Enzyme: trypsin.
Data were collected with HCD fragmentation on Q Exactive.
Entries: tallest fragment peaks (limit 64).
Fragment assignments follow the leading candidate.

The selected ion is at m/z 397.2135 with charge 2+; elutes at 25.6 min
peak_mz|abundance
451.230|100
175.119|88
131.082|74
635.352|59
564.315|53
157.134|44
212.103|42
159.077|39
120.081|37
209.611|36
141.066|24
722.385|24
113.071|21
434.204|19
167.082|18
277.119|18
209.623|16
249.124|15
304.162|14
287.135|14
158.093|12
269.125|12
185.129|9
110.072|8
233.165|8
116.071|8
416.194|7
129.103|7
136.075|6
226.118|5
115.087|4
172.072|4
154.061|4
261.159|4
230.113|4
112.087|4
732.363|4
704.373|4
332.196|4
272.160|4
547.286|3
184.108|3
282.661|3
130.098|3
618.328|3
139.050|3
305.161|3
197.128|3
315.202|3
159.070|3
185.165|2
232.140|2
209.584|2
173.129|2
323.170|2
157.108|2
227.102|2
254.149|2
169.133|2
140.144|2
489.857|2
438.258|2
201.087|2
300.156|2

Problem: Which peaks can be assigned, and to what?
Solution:
| m/z | ion |
|---|---|
| 451.230 | y3 |
| 175.119 | y1 |
| 131.082 | a2 |
| 635.352 | y5 |
| 564.315 | y4 |
| 157.134 | internal AI-CO |
| 212.103 | b3-H2O |
| 159.077 | b2 |
| 120.081 | imm(F) |
| 141.066 | b2-H2O |
| 722.385 | y6 |
| 434.204 | y3-NH3 |
| 277.119 | internal FE |
| 249.124 | internal FE-CO |
| 304.162 | y2 |
| 287.135 | y2-NH3 |
| 158.093 | y1-NH3 |
| 185.129 | internal AI |
| 233.165 | internal IF-CO |
| 261.159 | internal IF |
| 230.113 | b3 |
| 112.087 | imm(R-NH3) |
| 704.373 | y6-H2O |
| 332.196 | internal AIF |
| 272.160 | internal SAI |
| 547.286 | y4-NH3 |
| 282.661 | y4^2 |
| 618.328 | y5-NH3 |
| 157.108 | y1-H2O |
| 254.149 | internal SAI-H2O |

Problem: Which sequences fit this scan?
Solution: ASAIFER [99%]

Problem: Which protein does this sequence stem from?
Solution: Uncharacterized protein (BOX15_Mlig004023g1, A0A267E625), residues 78 to 84 (shared; other genes: 1).

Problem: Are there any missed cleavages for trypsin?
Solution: Zero missed sites.

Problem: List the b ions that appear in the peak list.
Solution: b2 and b3.